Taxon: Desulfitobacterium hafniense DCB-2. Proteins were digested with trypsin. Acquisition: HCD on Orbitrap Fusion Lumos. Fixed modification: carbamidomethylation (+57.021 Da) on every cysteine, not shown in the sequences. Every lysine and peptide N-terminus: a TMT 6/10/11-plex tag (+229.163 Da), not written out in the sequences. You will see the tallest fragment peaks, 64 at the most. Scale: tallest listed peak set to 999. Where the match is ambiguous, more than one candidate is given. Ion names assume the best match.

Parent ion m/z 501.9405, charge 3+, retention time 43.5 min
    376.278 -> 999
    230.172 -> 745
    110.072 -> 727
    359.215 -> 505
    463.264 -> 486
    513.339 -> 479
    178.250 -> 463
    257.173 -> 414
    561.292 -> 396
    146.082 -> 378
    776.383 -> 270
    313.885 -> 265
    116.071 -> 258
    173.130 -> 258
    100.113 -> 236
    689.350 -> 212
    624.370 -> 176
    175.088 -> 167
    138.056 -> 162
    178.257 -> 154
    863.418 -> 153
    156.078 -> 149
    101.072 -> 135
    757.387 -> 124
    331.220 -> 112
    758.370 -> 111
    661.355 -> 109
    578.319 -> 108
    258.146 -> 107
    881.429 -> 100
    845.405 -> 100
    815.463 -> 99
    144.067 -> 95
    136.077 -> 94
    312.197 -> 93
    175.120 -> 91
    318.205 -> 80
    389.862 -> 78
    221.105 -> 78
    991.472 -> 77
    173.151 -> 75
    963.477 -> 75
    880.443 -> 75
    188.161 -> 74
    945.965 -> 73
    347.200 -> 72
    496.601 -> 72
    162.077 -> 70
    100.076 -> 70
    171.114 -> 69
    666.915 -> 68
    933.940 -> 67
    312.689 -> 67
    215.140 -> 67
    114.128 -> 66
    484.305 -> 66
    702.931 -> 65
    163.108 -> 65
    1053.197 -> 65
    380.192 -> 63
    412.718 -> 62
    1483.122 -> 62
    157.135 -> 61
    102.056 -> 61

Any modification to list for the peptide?
Modified: yes (oxidation on W2).

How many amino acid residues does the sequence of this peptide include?
Residue count: 8.

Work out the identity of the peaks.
{"376.28": "y1 +K", "513.34": "y2 +H", "257.17": "y2(2+)", "815.46": "y5 +SSQ", "359.22": "b1 +E", "561.29": "b2 +W(ox)", "689.35": "b3 +Q", "776.38": "b4 +S", "863.42": "b5 +S", "991.47": "b6 +Q", "624.37": "y3-NH3", "312.69": "y3-NH3(2+)", "463.26": "y6-H2O(2+)", "758.37": "b4-H2O", "845.41": "b5-H2O", "331.22": "a1", "661.36": "a3", "963.48": "a6", "101.07": "Q immonium", "102.06": "E immonium", "110.07": "H immonium", "230.17": "whole tag"}

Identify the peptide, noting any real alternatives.
* EW(ox)QSSQHK | 90%

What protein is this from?
DUF4367 domain-containing protein (Dhaf_3810, B8FRR6), residues 89 to 96.